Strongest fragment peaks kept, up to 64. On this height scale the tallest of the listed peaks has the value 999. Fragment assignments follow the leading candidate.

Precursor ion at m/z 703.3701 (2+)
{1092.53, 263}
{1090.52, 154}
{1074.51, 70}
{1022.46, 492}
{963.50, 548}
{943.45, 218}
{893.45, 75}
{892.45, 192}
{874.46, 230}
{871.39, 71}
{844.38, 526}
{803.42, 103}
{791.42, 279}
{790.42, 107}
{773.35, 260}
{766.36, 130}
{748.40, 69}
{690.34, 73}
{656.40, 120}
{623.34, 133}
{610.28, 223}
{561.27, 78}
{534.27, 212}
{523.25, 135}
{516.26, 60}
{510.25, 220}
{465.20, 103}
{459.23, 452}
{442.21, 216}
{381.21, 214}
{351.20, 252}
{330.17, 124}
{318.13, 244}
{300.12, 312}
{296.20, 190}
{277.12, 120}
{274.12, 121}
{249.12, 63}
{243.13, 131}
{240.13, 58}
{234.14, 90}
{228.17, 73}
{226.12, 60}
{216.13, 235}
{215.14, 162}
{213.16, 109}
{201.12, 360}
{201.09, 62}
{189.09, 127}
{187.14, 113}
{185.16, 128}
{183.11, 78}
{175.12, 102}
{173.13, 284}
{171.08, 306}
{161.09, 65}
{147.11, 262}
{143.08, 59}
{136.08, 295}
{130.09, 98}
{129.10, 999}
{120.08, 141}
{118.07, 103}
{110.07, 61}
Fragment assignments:
147.11	y(1) +K
534.27	y(4) +GW[+15.9949]Q
748.40	y(6) +TL
892.45	y(8) +GS
963.50	y(9) +A
1092.53	y(10) +E
201.12	b(2) +IS
129.10	y(1)-H2O
130.09	y(1)-NH3
459.23	y(3)-H2O
516.26	y(4)-H2O
1074.51	y(10)-H2O
183.11	b(2)-H2O
296.20	b(3)-H2O
173.13	a(2)
330.17	int(SIE)
Sequences that fit:
#1 ISIEAGSTLGW[+15.9949]QK | likely, 70%
#2 another sequence or form | unlikely, 30%

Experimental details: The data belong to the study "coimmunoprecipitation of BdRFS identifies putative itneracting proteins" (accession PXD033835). Sample organism: Brachypodium distachyon. Co-IP eluates run briefly on 12.5% SDS-PAGE, excised as single band, reduced, alkylated, in-gel trypsin digested; nanoLC on C18 PepMap 25 cm, 30 min gradient; Q Exactive HF-X top-15 DDA with HCD. Proteins were digested with trypsin. Where isotope peaks gave a fragment's charge, it was converted to its singly charged m/z.